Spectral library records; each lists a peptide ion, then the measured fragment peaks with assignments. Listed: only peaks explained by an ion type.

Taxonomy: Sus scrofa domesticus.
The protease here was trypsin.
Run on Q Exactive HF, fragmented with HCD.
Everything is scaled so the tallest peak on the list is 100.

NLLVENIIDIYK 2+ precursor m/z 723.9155
129.103 9 y1-H2O
130.086 4 y1-NH3
136.076 10 immonium Y
147.113 8 y1
185.165 10 internal LV-CO
199.181 4 internal LL-CO
200.140 100 a2
201.124 4 internal VE-CO
213.160 5 internal LV
227.175 4 internal LL
228.135 58 b2
229.118 6 internal VE
244.093 8 internal EN
310.177 15 y2
313.224 5 a3
323.208 7 b3-H2O
324.191 8 b3-NH3
341.219 50 b3
343.163 9 internal VEN
423.261 9 y3
456.246 15 internal LVEN
470.264 4 internal ENII
538.288 15 y4
541.335 3 a5
552.301 3 b5-NH3
569.332 7 b5
651.374 13 y5
764.453 4 y6
878.500 9 y7
989.525 3 y8-H2O
1007.542 20 y8
1106.611 24 y9
1219.695 14 y10
Confidence: 99%

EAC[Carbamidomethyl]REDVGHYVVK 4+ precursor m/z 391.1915
110.072 100 immonium H
112.087 11 immonium R-NH3
129.102 88 y1-H2O
130.086 69 y1-NH3
133.043 75 immonium C(cam)
136.076 56 immonium Y
147.113 65 y1
173.092 13 a2
183.077 49 b2-H2O
246.181 38 y2
294.157 11 internal VGH
323.190 29 y5(2+)
343.107 19 b3-H2O
345.250 16 y3
351.700 34 y6(2+)
358.151 32 internal GHY
401.179 23 internal RED
401.231 27 y7(2+)
454.559 13 y11(3+)
457.219 23 internal VGHY
499.207 27 b4-H2O
508.313 39 y4
561.209 29 internal C[Carbamidomethyl]RED
645.373 9 y5
702.394 23 y6
743.279 10 b6-H2O
Confidence: 99%

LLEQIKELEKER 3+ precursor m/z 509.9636
175.119 48 y1
199.181 100 a2
227.175 28 b2
432.258 21 y3
466.261 26 y7(2+)
578.328 38 y9-NH3(2+)
642.352 36 y10-H2O(2+)
642.851 37 y10-NH3(2+)
651.360 44 y10(2+)
674.381 27 y5
707.901 42 y11(2+)
803.426 55 y6
931.519 45 y7
Confidence: 99%

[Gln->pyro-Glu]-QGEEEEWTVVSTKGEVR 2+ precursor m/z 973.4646
159.092 7 immonium W
175.119 15 y1
241.082 31 internal EE-H2O
259.093 46 internal EE
270.108 6 a3
274.188 33 y2
288.136 5 internal WT
298.103 25 b3
369.193 4 internal WTV-H2O
370.124 19 internal EEE-H2O
387.201 6 internal WTV
388.135 19 internal EEE
409.136 15 b4-H2O
427.146 34 b4
460.252 27 y4
538.181 18 b5-H2O
538.308 7 y10(2+)
556.190 51 b5
588.348 15 y5
631.349 20 y11(2+)
667.219 13 b6-H2O
685.231 60 b6
689.396 21 y6
695.868 7 y12(2+)
759.405 5 y7-NH3
760.392 6 y13(2+)
776.426 98 y7
858.474 4 y8-NH3
871.308 19 b7
875.495 100 y8
954.353 16 b8-H2O
955.326 8 b8-NH3
964.456 10 prec-H2O(2+)
1057.599 4 y10-H2O
1075.612 98 y10
1261.693 45 y11
1390.732 19 y12
Confidence: 99%